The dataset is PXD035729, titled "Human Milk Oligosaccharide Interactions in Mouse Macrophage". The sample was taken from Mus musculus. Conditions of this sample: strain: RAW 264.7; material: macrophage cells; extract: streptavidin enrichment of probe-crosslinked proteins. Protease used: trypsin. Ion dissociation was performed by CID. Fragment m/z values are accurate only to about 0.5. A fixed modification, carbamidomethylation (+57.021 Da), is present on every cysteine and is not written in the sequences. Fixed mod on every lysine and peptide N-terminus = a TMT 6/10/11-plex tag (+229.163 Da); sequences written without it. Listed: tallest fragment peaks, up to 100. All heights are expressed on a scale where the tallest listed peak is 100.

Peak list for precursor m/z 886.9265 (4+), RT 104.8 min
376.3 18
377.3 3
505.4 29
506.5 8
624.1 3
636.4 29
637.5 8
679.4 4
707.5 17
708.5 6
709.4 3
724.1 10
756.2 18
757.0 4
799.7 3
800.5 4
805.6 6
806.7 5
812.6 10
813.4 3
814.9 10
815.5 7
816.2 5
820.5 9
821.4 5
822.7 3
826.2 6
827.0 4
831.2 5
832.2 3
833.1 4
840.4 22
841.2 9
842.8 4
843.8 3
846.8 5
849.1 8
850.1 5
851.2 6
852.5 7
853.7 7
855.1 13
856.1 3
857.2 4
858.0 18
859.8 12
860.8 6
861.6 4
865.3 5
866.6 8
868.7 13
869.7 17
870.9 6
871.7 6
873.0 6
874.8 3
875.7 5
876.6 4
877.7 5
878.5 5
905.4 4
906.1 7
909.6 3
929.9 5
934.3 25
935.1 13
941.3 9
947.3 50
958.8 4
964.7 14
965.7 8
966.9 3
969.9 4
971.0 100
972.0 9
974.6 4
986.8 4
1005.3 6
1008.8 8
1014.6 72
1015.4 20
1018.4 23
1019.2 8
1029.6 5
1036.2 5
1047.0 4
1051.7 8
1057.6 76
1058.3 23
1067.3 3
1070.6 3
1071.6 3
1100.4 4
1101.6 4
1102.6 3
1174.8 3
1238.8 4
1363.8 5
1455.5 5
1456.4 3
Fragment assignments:
| m/z | ion |
|---|---|
| 376.3 | y1+ +K |
| 505.4 | y2+ +E |
| 636.4 | y3+ +M |
| 707.5 | y4+ +A |
| 820.5 | y5+ +L |
| 1070.6 | y7+ +SY |
| 756.2 | y11++ |
| 868.7 | y14++ +GPA |
| 724.1 | b11++ |
| 934.3 | b15++ |
| 1018.4 | b17++ +PA |
| 1057.6 | b18-H2O++ |
| 377.3 | y1+ 13C |
| 506.5 | y2+ 13C |
| 637.5 | y3+ 13C |
| 708.5 | y4+ 13C |
| 821.4 | y5+ 13C |
| 1071.6 | y7+ 13C |
What it could be:
1. NSM[Oxidation]HVDMADEAYSIGPAPSQQSYLAMEK - tentative, 55%
2. NSMHVDM[Oxidation]ADEAYSIGPAPSQQSYLAMEK - tentative, 40%
Positional isomers that this scan does not fully resolve.
Source protein: Methylcrotonoyl-CoA carboxylase subunit alpha, mitochondrial (Mccc1, Q99MR8)
Location: 81-108